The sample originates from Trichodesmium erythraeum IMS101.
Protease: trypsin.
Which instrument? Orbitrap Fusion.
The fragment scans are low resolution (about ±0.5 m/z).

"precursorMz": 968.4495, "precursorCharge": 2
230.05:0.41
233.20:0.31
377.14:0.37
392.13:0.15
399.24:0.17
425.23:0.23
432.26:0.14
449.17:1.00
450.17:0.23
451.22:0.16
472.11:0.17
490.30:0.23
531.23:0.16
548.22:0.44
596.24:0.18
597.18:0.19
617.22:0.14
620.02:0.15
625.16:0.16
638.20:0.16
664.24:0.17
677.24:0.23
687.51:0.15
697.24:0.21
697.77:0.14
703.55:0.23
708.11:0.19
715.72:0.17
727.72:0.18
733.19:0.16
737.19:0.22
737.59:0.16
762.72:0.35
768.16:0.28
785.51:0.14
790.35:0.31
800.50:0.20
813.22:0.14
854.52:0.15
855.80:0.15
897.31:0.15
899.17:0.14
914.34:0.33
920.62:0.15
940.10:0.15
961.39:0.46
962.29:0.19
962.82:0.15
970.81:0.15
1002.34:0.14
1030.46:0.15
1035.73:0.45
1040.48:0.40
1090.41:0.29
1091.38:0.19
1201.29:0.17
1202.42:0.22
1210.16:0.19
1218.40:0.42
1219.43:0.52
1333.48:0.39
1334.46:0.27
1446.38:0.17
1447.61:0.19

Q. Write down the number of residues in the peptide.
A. It has 17 residues.

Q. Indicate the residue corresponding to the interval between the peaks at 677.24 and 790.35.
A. Spacing 113.11 -> leucine or isoleucine (L/I), residue mass 113.08.

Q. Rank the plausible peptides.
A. TQM(ox)LLDQEGNLEVGC(cam)GR (firm, 99%)

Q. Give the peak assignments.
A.
392.13,y(3)
449.17,y(4)
548.22,y(5)
677.24,y(6)
790.35,y(7)
961.39,y(9)
1090.41,y(10)
1218.40,y(11)
1333.48,y(12)
230.05,b(2)
377.14,b(3)
490.30,b(4)
531.23,y(5)-NH3
472.11,b(4)-H2O
450.17,y(4) iso1
962.29,y(9) iso1
1091.38,y(10) iso1
1334.46,y(12) iso1

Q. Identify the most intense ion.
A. m/z 449.17 = y(4); the last 4 residues (GCGR), charge 1+.

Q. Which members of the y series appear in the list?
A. y3, y4, y5, y6, y7, y9, y10, y11 and y12.

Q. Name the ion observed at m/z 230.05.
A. Peak at m/z 230.05, assigned b(2): the first 2 residues (TQ), charge 1+.